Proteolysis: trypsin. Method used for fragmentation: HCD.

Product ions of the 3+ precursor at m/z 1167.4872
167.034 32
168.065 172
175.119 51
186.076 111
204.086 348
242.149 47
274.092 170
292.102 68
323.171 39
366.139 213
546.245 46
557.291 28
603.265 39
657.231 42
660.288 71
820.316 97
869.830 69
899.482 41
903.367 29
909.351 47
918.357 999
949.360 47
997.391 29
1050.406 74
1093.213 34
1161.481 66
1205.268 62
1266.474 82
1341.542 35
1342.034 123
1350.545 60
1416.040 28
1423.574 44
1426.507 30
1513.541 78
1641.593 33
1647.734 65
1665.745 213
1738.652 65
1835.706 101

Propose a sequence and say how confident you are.
LQSLDLSAAAEM(+15.99)TC(+57.02)GTPPGASC(+57.02)SETEC(+57.02)GGPNC(+57.02)R, 99%

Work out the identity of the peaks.
m/z 175.119: y1
m/z 242.149: b2
m/z 323.171: int PPGA
m/z 546.245: y4
m/z 557.291: b5
m/z 603.265: y5
m/z 660.288: y6
m/z 820.316: y7
m/z 869.830: y16²⁺
m/z 899.482: b9
m/z 909.351: y17-H2O²⁺
m/z 918.357: y17²⁺
m/z 949.360: y8
m/z 997.391: y19²⁺
m/z 1050.406: y9
m/z 1161.481: precursor-H2O³⁺
m/z 1266.474: y11
m/z 1416.040: y27²⁺
m/z 1426.507: y12
m/z 1513.541: y13
m/z 1641.593: y15
m/z 1647.734: b16-H2O
m/z 1665.745: b16
m/z 1738.652: y16
m/z 1835.706: y17

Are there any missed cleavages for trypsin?
No, none.

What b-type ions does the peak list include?
b2, b5, b9 and b16.

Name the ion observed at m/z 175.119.
The ion y1 accounts for m/z 175.119: the last residue (R), charge 1+.